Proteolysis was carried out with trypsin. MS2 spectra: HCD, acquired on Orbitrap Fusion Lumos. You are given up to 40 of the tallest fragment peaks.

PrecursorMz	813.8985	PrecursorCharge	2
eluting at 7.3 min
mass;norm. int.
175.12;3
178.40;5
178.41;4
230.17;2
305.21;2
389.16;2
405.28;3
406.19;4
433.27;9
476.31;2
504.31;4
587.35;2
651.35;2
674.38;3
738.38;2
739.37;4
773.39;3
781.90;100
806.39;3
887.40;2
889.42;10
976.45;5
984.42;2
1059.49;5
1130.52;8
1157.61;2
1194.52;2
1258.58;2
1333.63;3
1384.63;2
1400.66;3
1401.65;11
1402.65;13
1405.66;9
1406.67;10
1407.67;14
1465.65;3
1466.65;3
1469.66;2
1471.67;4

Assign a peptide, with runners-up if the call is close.
#1 (tmtpro)-QAM(ox)SPSVAEC(cam)AR (prob. 0.99)

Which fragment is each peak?
precursor-CH4SO++	781.90
y8	889.42
b1	433.27
y11-CH4SO	1130.52
y9	976.45
y10-CH4SO	1059.49
y3	406.19
b2	504.31
y1	175.12
b4-CH4SO	674.38
a1	405.28
b3-CH4SO	587.35
b4	738.38
a2	476.31
y3-NH3	389.16
y11	1194.52
b9-CH4SO	1157.61
cleaved tag	305.21
b3	651.35